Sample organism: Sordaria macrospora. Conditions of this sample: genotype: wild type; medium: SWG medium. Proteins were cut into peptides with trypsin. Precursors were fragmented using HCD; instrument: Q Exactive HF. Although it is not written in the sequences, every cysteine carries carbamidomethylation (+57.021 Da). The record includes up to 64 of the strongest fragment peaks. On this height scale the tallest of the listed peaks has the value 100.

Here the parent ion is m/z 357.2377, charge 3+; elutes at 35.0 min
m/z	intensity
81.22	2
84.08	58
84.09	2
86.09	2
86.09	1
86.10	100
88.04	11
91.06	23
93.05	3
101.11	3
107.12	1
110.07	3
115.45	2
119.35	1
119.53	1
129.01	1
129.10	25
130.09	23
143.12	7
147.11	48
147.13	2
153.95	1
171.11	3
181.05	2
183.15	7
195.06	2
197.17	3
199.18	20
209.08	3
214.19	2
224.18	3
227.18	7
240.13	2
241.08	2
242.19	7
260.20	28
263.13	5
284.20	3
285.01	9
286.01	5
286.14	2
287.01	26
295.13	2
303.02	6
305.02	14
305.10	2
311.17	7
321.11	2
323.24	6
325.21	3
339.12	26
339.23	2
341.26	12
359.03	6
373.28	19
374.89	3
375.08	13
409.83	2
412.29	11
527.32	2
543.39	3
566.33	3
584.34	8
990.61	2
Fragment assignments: 147.11 y1, 260.20 y2, 373.28 y3, 543.39 y5, 242.19 b2, 341.26 b3, 412.29 b4, 527.32 b5, 584.34 b6, 129.10 y1-H2O, 130.09 y1-NH3, 224.18 b2-H2O, 323.24 b3-H2O, 566.33 b6-H2O, 101.11 a1, 214.19 a2, 143.12 int VA-CO, 171.11 int VA, 199.18 int LI-CO, 227.18 int LI, 284.20 int LVA, 286.14 int VAD, 84.08 Imm-K-NH3, 86.10 Imm-L/I, 88.04 Imm-D
Rank 1: KLVADGLIIK (confidence 99%)
Calculated monoisotopic mass: 1068.6907 Da | Bond coverage: 8 of 9 | From protein: Ribosomal protein L19 (SMACR_12706, A0A8S8ZZE1) | Protein positions: 43-52 | Order taken from the database: K1-L2